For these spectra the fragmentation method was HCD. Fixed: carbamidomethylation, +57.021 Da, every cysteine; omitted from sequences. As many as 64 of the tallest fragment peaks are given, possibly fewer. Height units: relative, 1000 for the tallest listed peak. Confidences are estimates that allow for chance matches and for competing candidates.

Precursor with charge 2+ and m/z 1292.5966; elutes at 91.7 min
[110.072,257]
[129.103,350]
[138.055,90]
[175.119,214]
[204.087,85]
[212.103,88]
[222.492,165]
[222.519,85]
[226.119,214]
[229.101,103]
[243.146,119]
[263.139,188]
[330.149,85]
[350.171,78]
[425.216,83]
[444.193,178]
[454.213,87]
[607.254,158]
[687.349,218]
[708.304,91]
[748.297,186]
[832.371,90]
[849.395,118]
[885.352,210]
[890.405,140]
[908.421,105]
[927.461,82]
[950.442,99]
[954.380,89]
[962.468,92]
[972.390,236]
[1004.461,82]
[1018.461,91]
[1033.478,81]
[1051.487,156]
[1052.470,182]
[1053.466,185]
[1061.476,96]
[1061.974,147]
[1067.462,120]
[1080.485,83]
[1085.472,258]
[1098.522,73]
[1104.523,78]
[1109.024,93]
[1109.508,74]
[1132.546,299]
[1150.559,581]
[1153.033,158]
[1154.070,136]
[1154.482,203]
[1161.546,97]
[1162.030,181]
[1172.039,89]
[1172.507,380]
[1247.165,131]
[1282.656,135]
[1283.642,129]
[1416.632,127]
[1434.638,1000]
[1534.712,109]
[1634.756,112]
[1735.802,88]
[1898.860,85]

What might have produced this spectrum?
{"KNPMTNYTTVPQEFMDHSISPF": 0.99}

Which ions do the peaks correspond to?
immonium H 110.072, int(NP) 212.103, b2-NH3 226.119, int(PM) 229.101, b2 243.146, y2 263.139, int(PMT) 330.149, y3 350.171, int(HSIS) 425.216, int(NPMT) 444.193, b4-NH3 454.213, int(PMTNY) 607.254, y6 687.349, int(PMTNYT) 708.304, int(PQEFMD) 748.297, b7-NH3 832.371, b7 849.395, b8 950.442, b9-H2O 1033.478, b9 1051.487, b18-H2O++ 1052.470, b18++ 1061.476, b18++ iso1 1061.974, y9 1080.485, b19-NH3++ 1109.508, b10-H2O 1132.546, b10 1150.559, y12-H2O 1416.632, y12 1434.638, y14 1634.756, y15 1735.802, y16 1898.860

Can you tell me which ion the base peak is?
m/z 1434.638 is due to y12, that is, the last 12 residues (PQEFMDHSISPF), charge 1+.

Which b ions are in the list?
b2, b7, b8, b9, b10 and b18.